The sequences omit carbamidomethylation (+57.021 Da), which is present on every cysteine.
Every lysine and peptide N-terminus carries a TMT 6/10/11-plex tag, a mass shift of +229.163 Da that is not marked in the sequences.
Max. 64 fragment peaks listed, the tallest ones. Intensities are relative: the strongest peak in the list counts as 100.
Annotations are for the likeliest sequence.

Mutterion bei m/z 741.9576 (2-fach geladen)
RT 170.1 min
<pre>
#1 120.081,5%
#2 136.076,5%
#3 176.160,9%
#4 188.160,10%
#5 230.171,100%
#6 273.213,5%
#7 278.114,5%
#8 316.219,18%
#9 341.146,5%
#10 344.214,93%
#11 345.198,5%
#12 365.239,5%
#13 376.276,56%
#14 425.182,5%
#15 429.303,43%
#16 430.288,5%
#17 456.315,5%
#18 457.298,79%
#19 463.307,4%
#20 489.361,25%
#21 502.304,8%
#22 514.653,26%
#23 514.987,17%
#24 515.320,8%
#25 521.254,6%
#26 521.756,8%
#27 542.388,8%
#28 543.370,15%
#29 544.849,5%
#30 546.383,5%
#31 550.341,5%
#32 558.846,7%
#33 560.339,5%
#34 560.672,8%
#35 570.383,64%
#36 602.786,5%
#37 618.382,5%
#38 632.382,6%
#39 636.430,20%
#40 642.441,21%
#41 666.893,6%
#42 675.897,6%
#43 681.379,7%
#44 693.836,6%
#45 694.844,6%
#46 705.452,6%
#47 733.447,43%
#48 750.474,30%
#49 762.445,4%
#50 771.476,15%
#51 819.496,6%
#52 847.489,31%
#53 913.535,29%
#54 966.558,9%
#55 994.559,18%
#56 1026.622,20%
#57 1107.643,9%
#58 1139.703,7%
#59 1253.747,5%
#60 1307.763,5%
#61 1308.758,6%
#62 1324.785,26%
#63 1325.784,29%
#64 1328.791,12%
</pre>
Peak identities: y1+ at 376.276, y2+ at 489.361, y3+ at 636.430, y4+ at 750.474, y5+ at 913.535, y6+ at 1026.622, y7+ at 1139.703, b1+ at 344.214, b2+ at 457.298, b3+ at 570.383, b4+ at 733.447, b5+ at 847.489, b6+ at 994.559, b7+ at 1107.643, a1+ at 316.219, a2+ at 429.303, a3+ at 542.388, a4+ at 705.452, a5+ at 819.496, a6+ at 966.558, internal YN at 278.114, internal YNF at 425.182, immonium F at 120.081, immonium Y at 136.076, cleaved tag at 230.171
Peptide candidates:
#1 NILYNFLK [99%]
PTMs: only the fixed ones
Chemical formula: C66[13C]8H117N13[15N]2O16
Theoretical neutral mass: 1481.9012 Da
Cleavages seen: 7 of 7
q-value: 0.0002
Protein match: Beta-1,3-galactosyl-O-glycosyl-glycoprotein beta-1,6-N-acetylglucosaminyltransferase 3 (GCNT3, O95395)
Location: 54-61
Precursor neutral mass: 1481.901 Da
Order not fixed by the main ion series: none

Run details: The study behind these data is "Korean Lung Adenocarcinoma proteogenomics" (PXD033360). Organism(s): Homo sapiens. Proteolysis: trypsin. Note that the data were acquired on Q Exactive with HCD fragmentation.